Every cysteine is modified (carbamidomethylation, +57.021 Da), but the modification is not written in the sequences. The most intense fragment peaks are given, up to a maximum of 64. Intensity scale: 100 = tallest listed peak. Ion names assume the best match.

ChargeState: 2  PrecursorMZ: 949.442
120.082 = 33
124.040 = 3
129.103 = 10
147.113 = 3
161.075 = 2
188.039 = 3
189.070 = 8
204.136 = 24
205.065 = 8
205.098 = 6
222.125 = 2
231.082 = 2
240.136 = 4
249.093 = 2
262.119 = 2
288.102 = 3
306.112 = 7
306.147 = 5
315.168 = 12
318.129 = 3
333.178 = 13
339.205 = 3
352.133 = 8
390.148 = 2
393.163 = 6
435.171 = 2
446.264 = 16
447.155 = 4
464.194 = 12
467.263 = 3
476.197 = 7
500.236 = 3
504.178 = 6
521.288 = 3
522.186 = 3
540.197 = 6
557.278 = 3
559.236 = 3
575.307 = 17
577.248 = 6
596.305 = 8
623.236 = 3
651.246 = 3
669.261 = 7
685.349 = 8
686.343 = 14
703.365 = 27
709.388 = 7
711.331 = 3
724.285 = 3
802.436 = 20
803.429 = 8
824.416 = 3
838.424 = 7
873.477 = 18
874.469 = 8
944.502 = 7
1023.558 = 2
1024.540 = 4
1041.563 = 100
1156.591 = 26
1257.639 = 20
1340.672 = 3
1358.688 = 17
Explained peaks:
| m/z | ion |
|---|---|
| 147.11 | y1 |
| 204.14 | y2 |
| 333.18 | y3 |
| 446.26 | y4 |
| 575.31 | y5 |
| 703.37 | y6 |
| 802.44 | y7 |
| 873.48 | y8 |
| 944.50 | y9 |
| 1041.56 | y10 |
| 521.29 | y10^2 |
| 1156.59 | y11 |
| 1257.64 | y12 |
| 1358.69 | y13 |
| 189.07 | b2 |
| 393.16 | b4 |
| 540.20 | b5 |
| 129.10 | y1-H2O |
| 315.17 | y3-H2O |
| 685.35 | y6-H2O |
| 686.34 | y6-NH3 |
| 1023.56 | y10-H2O |
| 1024.54 | y10-NH3 |
| 1340.67 | y13-H2O |
| 318.13 | b3-H2O |
| 476.20 | b5-CH4SO |
| 522.19 | b5-H2O |
| 577.25 | b6-CH4SO |
| 623.24 | b6-H2O |
| 724.29 | b7-H2O |
| 161.08 | a2 |
| 205.07 | GM[+15.9949] internal |
| 205.10 | FG internal |
| 231.08 | M[+15.9949]T-H2O internal |
| 240.14 | PAA internal |
| 249.09 | M[+15.9949]T internal |
| 288.10 | GM[+15.9949]T-H2O internal |
| 306.11 | GM[+15.9949]T internal |
| 339.21 | PAAV internal |
| 352.13 | FGM[+15.9949] internal |
| 467.26 | PAAVQ internal |
| 500.24 | QELE internal |
| 596.31 | PAAVQE internal |
| 120.08 | imm F |
Rank 1: GMFGM[+15.9949]TTDPAAVQELEGK, low, 60% or GM[+15.9949]FGMTTDPAAVQELEGK, very low, 35%

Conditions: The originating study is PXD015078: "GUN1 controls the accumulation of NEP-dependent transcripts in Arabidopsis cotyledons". organism=Arabidopsis thaliana. Conditions of this sample: strain: Col-0; genotype: wild type; material: seedlings (cotyledons); treatment: none (no lincomycin); time: 6 days after sowing; extract: soluble protein fraction. The peptides come from proteins digested with trypsin. The mass spectrometer was Q Exactive.